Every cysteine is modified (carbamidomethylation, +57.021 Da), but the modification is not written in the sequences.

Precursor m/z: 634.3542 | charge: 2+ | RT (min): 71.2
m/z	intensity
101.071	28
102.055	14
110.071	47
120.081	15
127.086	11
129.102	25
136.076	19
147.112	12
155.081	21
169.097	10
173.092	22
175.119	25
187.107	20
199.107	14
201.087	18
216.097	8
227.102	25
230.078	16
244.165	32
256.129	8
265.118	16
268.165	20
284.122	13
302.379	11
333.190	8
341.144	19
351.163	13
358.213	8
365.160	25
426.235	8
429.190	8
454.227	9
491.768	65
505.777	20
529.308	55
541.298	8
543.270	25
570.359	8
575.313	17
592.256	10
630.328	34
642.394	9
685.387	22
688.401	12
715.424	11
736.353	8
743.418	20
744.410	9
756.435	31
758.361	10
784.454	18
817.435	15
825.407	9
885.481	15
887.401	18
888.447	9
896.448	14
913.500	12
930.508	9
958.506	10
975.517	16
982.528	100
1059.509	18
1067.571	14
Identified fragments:
* 982.528 = y9
* 491.768 = y9++
* 529.308 = y5
* 756.435 = y7
* 175.119 = y1
* 187.107 = b2
* 268.165 = b3-H2O
* 341.144 = int PEN
* 975.517 = b10-NH3
* 885.481 = y8
* 102.055 = imm. E
* 169.097 = b2-H2O
* 454.227 = int PENL
* 642.394 = y6
* 541.298 = y10++
* 333.190 = y3
Top candidate: VSVPENLPVGTR (almost certain)
Modified residues: none
Calculated monoisotopic mass: 1266.6932 Da
Precursor mass error: +0.5 ppm
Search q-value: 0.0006
Organism: Mus musculus
Observed mass: 1266.694 Da
Probably co-isolated: AEGPEVDVNLPK/2 at m/z 634.33, with y1 147.112, b2 201.087, y2 244.165, y5 570.359, y6 685.387, y7 784.454, y8 913.500, y10 1067.571

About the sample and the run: The study covers Mus musculus and Rattus norvegicus. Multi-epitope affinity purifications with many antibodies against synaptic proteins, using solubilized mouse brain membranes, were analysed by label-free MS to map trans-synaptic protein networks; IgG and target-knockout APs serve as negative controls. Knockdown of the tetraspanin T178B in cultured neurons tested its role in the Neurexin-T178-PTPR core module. Sample details: material: brain membrane fraction; treatment: none (input membranes); method: Q Exactive HF-X, HCD top25. The sample was digested using trypsin. The fragments were produced by HCD.